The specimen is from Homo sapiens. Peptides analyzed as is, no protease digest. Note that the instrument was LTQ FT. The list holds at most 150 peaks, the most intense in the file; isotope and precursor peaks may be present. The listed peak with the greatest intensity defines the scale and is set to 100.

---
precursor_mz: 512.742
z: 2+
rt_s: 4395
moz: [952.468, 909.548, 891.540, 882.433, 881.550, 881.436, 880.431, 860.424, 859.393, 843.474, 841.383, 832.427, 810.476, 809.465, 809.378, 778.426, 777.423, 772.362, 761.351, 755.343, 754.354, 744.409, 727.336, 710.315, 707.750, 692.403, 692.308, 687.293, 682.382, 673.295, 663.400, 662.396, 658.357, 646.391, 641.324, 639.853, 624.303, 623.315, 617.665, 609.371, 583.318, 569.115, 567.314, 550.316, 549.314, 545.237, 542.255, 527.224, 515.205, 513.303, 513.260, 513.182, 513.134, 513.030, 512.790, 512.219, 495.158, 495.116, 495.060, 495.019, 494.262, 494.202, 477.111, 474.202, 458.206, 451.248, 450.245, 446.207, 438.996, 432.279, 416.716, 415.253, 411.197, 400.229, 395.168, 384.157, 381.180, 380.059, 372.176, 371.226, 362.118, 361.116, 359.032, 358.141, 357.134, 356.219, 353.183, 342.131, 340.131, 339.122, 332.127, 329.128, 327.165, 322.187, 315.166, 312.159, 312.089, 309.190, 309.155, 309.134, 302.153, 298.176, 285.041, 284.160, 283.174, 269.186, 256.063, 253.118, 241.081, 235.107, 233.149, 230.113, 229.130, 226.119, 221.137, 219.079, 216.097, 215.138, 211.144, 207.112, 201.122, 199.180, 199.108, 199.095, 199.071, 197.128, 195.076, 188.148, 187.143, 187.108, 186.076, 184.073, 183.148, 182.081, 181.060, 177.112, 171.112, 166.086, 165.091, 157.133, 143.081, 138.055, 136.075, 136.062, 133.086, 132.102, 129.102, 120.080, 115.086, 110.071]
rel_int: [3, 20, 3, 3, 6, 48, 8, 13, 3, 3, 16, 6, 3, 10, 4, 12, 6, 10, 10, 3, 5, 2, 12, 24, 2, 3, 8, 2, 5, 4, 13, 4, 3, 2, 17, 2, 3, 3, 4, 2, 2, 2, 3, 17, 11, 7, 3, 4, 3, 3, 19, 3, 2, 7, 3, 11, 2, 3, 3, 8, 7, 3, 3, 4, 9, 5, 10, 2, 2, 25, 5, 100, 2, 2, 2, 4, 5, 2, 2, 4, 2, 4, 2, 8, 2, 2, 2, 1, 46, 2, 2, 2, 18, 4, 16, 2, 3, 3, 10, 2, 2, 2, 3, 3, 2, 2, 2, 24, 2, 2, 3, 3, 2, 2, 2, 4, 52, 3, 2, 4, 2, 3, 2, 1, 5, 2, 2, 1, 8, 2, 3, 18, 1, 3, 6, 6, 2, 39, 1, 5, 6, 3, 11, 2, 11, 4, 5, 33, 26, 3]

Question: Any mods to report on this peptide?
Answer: No modification to report.

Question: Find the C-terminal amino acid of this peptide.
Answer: Residue: phenylalanine (F).

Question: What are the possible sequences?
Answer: SQVPTQMSF (confident, 99%)

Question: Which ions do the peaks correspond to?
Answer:
  120.080 F immonium
  166.086 y1
  199.071 b2-17
  216.097 b2
  235.107 y2-18
  253.118 y2
  298.176 internal VPT
  309.155 internal PTQ-18
  315.166 b3
  327.165 internal PTQ
  384.157 y3
  458.206 internal PTQM
  494.202 y4-18
  545.237 internal PTQMS
  623.315 b6-18
  624.303 b6-17
  641.324 b6
  692.308 y6-18
  710.315 y6
  754.354 b7-18
  755.343 b7-17
  772.362 b7
  809.378 y7
  841.383 b8-18
  859.393 b8
Likely interfering peptide: AACDLVQRF (2+, m/z 511.76): b2 143.081, y2 322.187, b4 361.116, y3 450.245, b5 474.202, y4 549.314, y5 662.396, y6 777.423, y7 880.431